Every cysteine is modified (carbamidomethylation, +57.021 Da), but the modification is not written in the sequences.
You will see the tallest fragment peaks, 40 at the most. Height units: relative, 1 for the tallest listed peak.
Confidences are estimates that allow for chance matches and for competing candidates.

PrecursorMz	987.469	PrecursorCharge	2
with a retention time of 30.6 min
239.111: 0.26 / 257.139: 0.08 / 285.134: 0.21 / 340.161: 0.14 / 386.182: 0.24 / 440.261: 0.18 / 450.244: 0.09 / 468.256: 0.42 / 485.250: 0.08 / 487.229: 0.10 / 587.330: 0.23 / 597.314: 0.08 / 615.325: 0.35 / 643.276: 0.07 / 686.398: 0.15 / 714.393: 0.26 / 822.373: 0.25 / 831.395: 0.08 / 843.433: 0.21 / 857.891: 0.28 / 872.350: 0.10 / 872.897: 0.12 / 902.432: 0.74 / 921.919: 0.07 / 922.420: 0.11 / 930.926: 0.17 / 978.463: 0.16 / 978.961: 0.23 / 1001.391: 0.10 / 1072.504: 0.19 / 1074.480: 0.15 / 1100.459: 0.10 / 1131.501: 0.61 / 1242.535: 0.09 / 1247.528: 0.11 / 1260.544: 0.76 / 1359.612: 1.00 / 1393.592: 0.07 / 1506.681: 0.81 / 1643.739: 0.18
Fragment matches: 831.395 y(7), 902.432 y(8), 1074.480 y(10), 1131.501 y(11), 1260.544 y(12), 1359.612 y(13), 1506.681 y(14), 1643.739 y(15), 822.373 y(15)++, 872.897 y(16)++, 468.256 b(4), 615.325 b(5), 714.393 b(6), 843.433 b(7), 1072.504 b(10), 857.891 b(16)++, 921.919 b(17)++, 1242.535 y(12)-H2O, 450.244 b(4)-H2O, 597.314 b(5)-H2O, 440.261 a(4), 587.330 a(5), 686.398 a(6), 978.463 precursor-H2O++, 978.961 precursor-NH3++, 257.139 internal HF-CO, 285.134 internal HF, 340.161 internal TTH, 386.182 internal THF, 485.250 internal THFV, 487.229 internal TTHF, 922.420 b(17)++ iso1
Peptide: KTTHFVEGGDAGNREDQI
Confidence: high
Also possible: none
PTMs: none
Molecular formula: C82H128N26O31
Explained intensity: 90%
Cleavages seen: 11 of 17
From protein: Large ribosomal subunit protein uL30 (RPL7, P18124)

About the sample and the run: The sample is from Homo sapiens. Conditions of this sample: clinical group: histologically normal; time: fetal; material: liver; extract: basic reversed-phase peptide fractionation; method: basic reversed-phase fractionation, LTQ Orbitrap Elite; fraction: 06. The data were collected using HCD fragmentation.